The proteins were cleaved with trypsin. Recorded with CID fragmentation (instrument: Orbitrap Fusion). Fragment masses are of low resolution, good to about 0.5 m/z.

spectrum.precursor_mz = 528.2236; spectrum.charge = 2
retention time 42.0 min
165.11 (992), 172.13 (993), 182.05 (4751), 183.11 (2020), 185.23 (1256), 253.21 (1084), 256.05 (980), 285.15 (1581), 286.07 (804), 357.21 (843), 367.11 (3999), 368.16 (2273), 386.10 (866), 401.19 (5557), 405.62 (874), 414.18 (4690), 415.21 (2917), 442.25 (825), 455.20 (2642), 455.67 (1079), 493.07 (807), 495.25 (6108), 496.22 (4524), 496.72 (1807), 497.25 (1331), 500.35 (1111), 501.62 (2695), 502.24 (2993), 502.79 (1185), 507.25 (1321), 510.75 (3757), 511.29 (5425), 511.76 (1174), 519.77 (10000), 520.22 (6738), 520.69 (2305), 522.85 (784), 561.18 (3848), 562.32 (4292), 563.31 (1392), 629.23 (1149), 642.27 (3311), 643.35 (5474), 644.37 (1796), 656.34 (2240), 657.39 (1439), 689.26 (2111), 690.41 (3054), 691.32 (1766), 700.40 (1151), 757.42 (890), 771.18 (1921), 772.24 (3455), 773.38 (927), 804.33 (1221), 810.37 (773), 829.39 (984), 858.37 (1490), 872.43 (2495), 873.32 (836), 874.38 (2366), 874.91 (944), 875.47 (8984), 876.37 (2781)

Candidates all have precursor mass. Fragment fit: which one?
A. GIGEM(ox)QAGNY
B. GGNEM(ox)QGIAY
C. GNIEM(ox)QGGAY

C (GNIEM(ox)QGGAY).

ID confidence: 99%
What each peak is: y1 (182.05) | y2 (253.21) | y4 (367.11) | y5 (495.25) | y6 (642.27) | y7 (771.18) | b2 (172.13) | b3 (285.15) | b4 (414.18) | b5 (561.18) | b6 (689.26) | b9 (874.38) | a4 (386.10)